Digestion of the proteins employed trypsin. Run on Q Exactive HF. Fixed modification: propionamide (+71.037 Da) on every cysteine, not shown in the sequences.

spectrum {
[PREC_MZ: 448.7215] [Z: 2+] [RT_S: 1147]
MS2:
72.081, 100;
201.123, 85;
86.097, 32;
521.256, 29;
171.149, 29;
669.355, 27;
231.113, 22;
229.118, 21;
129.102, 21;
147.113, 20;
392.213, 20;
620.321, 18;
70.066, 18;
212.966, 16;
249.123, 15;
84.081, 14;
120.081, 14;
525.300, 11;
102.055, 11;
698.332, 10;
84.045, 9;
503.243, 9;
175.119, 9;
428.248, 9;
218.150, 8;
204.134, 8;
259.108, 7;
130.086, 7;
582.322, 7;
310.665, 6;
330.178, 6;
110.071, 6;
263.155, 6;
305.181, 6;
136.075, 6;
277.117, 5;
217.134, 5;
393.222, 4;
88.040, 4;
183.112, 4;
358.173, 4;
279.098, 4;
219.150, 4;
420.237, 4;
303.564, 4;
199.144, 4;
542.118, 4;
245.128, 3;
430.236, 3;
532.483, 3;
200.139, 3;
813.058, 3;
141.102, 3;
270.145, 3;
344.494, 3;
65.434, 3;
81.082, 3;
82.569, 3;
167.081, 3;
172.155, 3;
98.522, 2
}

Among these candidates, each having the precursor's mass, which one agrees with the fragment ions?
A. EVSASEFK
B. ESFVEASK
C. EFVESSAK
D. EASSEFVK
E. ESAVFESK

EFVESSAK, labeled C.

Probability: 0.99
Peak labels: 72.081 immonium V, 84.045 immonium E-H2O, 84.081 immonium K-NH3, 102.055 a1+, 120.081 immonium F, 129.102 y1-H2O+, 130.086 y1-NH3+, 147.113 y1+, 200.139 y2-H2O+, 201.123 y2-NH3+, 218.150 y2+, 249.123 a2+, 259.108 b2-H2O+, 277.117 b2+, 305.181 y3+, 310.665 y6++, 358.173 b3-H2O+, 392.213 y4+, 503.243 y5-H2O+, 521.256 y5+, 620.321 y6+
Probably co-isolated: DISGPPPSK, charge 2, m/z 449.24; its peaks: 229.118 b2+, 428.248 y4+, 525.300 y5+, 582.322 y6+, 669.355 y7+